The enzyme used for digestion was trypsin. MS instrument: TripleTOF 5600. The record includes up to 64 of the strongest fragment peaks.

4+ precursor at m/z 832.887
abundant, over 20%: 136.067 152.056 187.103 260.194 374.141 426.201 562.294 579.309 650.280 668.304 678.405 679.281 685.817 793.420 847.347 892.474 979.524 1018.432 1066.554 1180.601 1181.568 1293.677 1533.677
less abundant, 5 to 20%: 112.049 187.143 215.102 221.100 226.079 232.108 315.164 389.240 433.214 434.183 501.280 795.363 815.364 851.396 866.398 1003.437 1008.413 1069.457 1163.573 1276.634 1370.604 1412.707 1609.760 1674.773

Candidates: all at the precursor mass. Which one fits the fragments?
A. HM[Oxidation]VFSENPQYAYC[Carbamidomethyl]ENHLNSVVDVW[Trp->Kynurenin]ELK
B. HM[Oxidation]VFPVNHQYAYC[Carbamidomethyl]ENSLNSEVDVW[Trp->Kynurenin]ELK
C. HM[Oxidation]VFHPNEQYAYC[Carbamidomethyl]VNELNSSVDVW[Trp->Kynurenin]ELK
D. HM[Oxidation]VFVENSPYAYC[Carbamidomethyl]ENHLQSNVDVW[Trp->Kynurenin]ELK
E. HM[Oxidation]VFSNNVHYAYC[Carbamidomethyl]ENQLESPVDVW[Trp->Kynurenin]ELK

HM[Oxidation]VFHPNEQYAYC[Carbamidomethyl]VNELNSSVDVW[Trp->Kynurenin]ELK, candidate C. b and y ions matched in the spectrum: 5 for A, 5 for B, 16 for C, 5 for D and 7 for E.

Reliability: 90%
Fragment matches: 260.19 is y2, 389.24 is y3, 579.31 is y4, 793.42 is y6, 892.47 is y7, 979.52 is y8, 1066.55 is y9, 1180.60 is y10, 1293.68 is y11, 668.30 is b5, 650.28 is b10++, 1370.60 is b11, 685.82 is b11++, 1533.68 is b12, 847.35 is b13++, 1018.43 is b16++, 679.28 is b16+++, 562.29 is y4-NH3, 1163.57 is y10-NH3, 1276.63 is y11-NH3, 215.10 is internal VD, 433.21 is internal W[Trp->Kynurenin]EL